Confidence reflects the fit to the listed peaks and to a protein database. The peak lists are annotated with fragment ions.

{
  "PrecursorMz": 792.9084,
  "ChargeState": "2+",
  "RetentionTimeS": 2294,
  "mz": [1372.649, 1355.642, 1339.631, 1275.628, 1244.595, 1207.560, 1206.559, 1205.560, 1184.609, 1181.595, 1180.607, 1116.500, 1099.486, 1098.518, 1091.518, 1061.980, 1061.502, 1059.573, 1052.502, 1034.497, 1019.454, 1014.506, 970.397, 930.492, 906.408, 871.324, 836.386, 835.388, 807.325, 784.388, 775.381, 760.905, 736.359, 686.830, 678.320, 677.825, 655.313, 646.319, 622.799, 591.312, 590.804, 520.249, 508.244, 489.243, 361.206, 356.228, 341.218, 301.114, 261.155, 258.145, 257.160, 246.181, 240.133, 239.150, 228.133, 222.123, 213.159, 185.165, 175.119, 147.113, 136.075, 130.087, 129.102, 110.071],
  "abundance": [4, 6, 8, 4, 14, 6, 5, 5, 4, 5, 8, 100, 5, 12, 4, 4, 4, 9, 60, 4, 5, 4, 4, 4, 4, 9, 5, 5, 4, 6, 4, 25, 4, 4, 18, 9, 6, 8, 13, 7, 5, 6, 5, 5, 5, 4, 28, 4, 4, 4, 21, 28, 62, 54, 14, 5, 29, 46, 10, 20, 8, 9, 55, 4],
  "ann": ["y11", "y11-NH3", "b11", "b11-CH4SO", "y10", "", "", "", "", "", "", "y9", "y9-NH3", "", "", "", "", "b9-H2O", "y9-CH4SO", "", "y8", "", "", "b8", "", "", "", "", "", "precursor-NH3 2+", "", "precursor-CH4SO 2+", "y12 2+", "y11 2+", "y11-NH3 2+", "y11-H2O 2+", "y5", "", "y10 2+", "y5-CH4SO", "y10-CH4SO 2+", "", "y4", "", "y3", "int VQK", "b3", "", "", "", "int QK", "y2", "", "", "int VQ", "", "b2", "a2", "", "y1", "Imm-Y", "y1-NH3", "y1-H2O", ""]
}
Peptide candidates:
- LVQKPNSYFM(ox)DVK [0.99]
PTMs: oxidation on M10
Elemental formula: C72H113N17O21S
Share of listed intensity explained: 69%
Backbone bonds with an ion: 10 of 12
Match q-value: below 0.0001
Source protein: 40S ribosomal protein S27 (A0A7M7ISK7)
Position in protein: 24-36
Protein's organism: Nasonia vitripennis
Precursor neutral mass: 1583.802 Da
Order not fixed by the main ion series: N6-Y8

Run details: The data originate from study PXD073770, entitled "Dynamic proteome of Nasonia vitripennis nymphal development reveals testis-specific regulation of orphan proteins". Sample species: Nasonia vitripennis. Digestion was done with trypsin. Which instrument? Q Exactive HF.